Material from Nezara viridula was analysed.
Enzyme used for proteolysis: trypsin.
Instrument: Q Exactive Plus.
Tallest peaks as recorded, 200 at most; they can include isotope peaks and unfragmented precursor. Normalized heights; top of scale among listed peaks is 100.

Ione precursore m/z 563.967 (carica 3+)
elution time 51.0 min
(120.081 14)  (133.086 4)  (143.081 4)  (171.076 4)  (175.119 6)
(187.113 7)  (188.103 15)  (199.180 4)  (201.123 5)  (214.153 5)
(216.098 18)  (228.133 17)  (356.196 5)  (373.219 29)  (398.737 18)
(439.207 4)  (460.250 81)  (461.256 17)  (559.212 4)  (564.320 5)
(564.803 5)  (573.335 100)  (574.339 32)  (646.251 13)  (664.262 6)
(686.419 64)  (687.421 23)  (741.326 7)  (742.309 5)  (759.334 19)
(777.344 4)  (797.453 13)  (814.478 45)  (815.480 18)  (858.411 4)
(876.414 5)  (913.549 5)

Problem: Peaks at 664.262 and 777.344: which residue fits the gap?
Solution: The distance between the peaks is 113.082, which fits the residue mass of leucine or isoleucine (L/I), 113.084.

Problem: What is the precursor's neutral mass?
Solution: The value is 1688.879 Da, the product of (m/z − 1.00728) and 3.

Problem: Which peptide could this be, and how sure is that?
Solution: NTMTESLVQILSPTR
Confidence in the match: confident

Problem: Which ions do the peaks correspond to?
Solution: 573.335 y5, 460.250 y4, 686.419 y6, 814.478 y7, 574.339 y5 M+1, 373.219 y3, 687.421 y6 M+1, 759.334 b7-H2O, 815.480 y7 M+1, 398.737 y7-H2O^2+, 216.098 b2, 461.256 y4 M+1, 228.133 int. VQ, 188.103 a2, 797.453 y7-NH3, 646.251 b6-H2O, 187.113 y3^2+, 175.119 y1, 664.262 b6, 356.196 y3-NH3, 876.414 b8, 913.549 y8, 201.123 int. SL, 777.344 b7, 559.212 b5-H2O

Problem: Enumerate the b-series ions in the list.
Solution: b2, b6, b7 and b8.

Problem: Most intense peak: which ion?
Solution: That's y5 at m/z 573.335, in other words the last 5 residues (LSPTR), charge 1+.

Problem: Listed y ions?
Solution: y1, y3, y4, y5, y6, y7 and y8.